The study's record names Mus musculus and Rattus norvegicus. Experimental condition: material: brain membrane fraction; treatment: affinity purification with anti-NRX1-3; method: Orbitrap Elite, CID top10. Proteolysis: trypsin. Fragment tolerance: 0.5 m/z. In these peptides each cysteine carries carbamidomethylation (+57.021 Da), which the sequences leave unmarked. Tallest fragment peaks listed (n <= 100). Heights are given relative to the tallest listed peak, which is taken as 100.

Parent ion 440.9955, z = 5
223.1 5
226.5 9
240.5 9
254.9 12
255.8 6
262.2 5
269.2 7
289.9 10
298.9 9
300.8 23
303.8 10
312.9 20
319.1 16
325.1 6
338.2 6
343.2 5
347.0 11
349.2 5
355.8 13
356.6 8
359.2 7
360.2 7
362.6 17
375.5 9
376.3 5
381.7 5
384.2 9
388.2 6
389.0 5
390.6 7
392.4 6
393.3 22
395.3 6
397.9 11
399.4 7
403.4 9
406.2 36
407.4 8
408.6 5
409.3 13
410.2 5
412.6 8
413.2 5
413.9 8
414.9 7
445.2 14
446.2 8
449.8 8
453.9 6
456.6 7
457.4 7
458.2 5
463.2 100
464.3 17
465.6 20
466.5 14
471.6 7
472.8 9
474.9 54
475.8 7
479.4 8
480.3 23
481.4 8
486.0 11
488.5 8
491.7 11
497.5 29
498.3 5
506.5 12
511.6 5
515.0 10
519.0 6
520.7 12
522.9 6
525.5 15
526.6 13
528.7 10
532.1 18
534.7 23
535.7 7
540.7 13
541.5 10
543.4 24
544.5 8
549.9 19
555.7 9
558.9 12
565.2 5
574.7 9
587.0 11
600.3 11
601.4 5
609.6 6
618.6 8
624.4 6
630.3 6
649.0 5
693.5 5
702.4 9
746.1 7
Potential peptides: {"GERHGSSSGSSSHYGQHGSGSR": "99%"}
Mods: none | Mass error: +0.9 ppm | Protein match: Hornerin (HRNR, Q86YZ3) | Taxon: Homo sapiens | Order not shown by the fragments: G1-R3, G5-S6, G9-S11, Y14-Q16, S21-R22
Peak assignments: {"y2": 262.2, "y3": 319.1, "y4": 406.2, "y5": 463.2, "y6": 600.3, "y9(2+)": 474.9, "y11(2+)": 587.0, "y14(2+)": 702.4, "b3": 343.2, "b4": 480.3, "b6": 624.4, "b6(2+)": 312.9, "b12(2+)": 558.9, "y4 iso1": 407.4, "y5 iso1": 464.3, "b4 iso1": 481.4, "y6 iso1": 601.4}